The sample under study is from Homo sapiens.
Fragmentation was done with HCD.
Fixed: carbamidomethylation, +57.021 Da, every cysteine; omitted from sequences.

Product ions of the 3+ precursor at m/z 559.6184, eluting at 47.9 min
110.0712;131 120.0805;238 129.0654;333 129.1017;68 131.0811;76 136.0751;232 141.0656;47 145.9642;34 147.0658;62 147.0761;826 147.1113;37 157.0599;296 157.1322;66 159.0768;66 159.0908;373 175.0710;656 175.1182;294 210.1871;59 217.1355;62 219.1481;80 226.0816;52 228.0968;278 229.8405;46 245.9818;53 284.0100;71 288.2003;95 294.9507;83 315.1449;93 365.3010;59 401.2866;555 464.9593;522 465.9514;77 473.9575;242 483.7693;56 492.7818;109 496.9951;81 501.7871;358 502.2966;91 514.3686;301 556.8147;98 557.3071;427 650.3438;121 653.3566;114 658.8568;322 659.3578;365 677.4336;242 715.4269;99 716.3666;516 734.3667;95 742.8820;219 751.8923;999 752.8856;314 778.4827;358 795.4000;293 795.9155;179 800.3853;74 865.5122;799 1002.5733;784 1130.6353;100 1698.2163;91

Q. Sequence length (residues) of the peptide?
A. Its length is 14 residues.

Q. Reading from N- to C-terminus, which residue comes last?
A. Arginine, i.e. R.

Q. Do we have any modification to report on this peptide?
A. Nope.

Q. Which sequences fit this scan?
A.
  SSADWQHSTYILLR (0.99)

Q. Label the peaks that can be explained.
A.
110.0712	imm. H
131.0811	int SA-CO
136.0751	imm. Y
141.0656	int SA-H2O
147.0761	a2
157.0599	b2-H2O
159.0768	int SA
159.0908	imm. W
175.0710	b2
175.1182	y1
228.0968	b3-H2O
288.2003	y2
315.1449	int WQ
401.2866	y3
492.7818	y8-H2O^2
501.7871	y8^2
514.3686	y4
556.8147	y9-H2O^2
557.3071	y9-NH3^2
650.3438	y10-NH3^2
658.8568	y10^2
659.3578	y10^2+i
677.4336	y5
716.3666	y11^2
742.8820	y12-H2O^2
751.8923	y12^2
778.4827	y6
795.4000	y13^2
865.5122	y7
1002.5733	y8
1130.6353	y9

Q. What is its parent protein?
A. Tetraspanin-11 (TSPAN11, A1L157), residues 160 to 173.

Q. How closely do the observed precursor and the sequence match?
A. We calculate m/z 559.6179, so the error is +0.9 ppm.

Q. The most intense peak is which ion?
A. m/z 751.8923 corresponds to y12^2, i.e. the last 12 residues (ADWQHSTYILLR), charge 2+.